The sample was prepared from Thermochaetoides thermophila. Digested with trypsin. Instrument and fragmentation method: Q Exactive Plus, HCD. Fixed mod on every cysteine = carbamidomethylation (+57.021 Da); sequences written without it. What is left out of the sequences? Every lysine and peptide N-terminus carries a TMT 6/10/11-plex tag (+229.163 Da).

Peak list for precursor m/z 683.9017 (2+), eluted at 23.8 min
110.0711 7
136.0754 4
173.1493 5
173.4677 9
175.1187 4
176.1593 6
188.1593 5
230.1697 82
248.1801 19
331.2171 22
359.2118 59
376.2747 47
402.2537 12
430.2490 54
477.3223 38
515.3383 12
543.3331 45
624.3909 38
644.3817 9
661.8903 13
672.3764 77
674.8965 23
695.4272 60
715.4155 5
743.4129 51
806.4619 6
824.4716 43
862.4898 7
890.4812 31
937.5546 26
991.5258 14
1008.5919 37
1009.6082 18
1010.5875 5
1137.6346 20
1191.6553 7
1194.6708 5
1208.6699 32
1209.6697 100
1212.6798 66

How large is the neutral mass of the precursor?
Result 1365.789 Da; calc: (m/z − 1.00728) × 2.

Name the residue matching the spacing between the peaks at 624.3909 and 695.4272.
With a residue mass of 71.0371, alanine (A) matches the gap of 71.0363.

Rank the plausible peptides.
#1 EALEAFTK | almost certain

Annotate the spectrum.
mz,ion
230.1697,tag ion
331.2171,a1
359.2118,b1
376.2747,y1
402.2537,a2
430.2490,b2
477.3223,y2
515.3383,a3
543.3331,b3
624.3909,y3
644.3817,a4
672.3764,b4
674.8965,p-H2O++
695.4272,y4
715.4155,a5
743.4129,b5
806.4619,y5-H2O
824.4716,y5
862.4898,a6
890.4812,b6
937.5546,y6
991.5258,b7
1008.5919,y7

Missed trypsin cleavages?
Missed sites: 0.

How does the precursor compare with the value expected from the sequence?
The m/z calculates to 683.9028, so the error is -1.5 ppm.